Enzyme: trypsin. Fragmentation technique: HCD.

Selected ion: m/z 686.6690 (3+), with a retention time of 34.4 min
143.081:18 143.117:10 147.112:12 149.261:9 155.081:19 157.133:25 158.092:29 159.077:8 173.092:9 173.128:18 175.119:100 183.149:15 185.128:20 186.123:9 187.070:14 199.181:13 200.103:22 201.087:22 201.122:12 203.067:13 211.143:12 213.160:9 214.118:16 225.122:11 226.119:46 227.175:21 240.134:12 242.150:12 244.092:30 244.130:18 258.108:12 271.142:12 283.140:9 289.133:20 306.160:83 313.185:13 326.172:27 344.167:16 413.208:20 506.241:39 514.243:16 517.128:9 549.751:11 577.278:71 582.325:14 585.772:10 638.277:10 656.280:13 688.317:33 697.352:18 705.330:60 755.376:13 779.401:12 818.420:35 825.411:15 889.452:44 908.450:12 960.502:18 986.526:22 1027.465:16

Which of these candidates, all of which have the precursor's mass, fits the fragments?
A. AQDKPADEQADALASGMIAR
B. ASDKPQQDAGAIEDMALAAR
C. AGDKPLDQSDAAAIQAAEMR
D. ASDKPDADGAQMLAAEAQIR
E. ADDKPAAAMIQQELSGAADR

C, which is AGDKPLDQSDAAAIQAAEMR.

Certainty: secure, 99%
Interpreted peaks: {"175.12": "y1", "306.16": "y2", "506.24": "y4", "577.28": "y5", "705.33": "y6", "818.42": "y7", "889.45": "y8", "960.50": "y9", "244.09": "b3", "582.33": "b6", "697.35": "b7", "825.41": "b8", "413.21": "b8 2+", "1027.47": "b10", "514.24": "b10 2+", "549.75": "b11 2+", "158.09": "y1-NH3", "289.13": "y2-NH3", "688.32": "y6-NH3", "344.17": "y6-H2O 2+", "226.12": "b5-H2O 2+", "143.08": "internal AA", "157.13": "internal AI-CO", "159.08": "internal DA-CO", "173.09": "internal AE-CO", "183.15": "internal PL-CO", "185.13": "internal AI", "187.07": "internal DA", "200.10": "internal QA", "201.09": "internal AE", "203.07": "internal SD", "211.14": "internal PL", "214.12": "internal AAA", "242.15": "internal IQ", "244.13": "internal DK", "258.11": "internal DAA", "271.14": "internal QAA", "313.19": "internal AIQ", "326.17": "internal PLD"}